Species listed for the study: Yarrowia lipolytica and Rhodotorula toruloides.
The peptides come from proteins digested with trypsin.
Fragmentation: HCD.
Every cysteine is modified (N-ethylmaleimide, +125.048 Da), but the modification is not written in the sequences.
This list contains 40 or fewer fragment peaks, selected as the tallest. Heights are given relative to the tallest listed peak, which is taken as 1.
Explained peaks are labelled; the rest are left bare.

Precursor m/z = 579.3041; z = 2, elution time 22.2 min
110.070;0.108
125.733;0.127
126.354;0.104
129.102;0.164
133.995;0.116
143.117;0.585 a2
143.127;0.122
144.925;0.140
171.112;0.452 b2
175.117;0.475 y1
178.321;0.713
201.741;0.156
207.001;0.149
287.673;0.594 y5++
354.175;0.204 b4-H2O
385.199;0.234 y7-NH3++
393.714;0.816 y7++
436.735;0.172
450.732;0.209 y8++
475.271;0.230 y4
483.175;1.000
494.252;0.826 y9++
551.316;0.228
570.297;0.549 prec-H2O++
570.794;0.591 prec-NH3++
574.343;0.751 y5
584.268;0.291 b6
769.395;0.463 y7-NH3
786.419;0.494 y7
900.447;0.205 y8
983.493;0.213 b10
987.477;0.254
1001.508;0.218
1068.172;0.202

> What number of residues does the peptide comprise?
Length: 11 residues.

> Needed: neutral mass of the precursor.
The value is 1156.594 Da, the product of (m/z − 1.00728) and 2.

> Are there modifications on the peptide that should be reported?
Negative.

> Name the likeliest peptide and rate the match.
AVSNPDVSGRR
Probability: 0.99

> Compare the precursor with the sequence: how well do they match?
theoretical_mz=579.3047; error=-1.1 ppm.

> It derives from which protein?
AFG3 family protein (Rt10032_c19g6206, A0A511KP92, Rhodotorula toruloides), residues 505 to 515 (not unique: other genes encoding it, 2).

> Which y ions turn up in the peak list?
y1, y4, y5, y7, y8 and y9.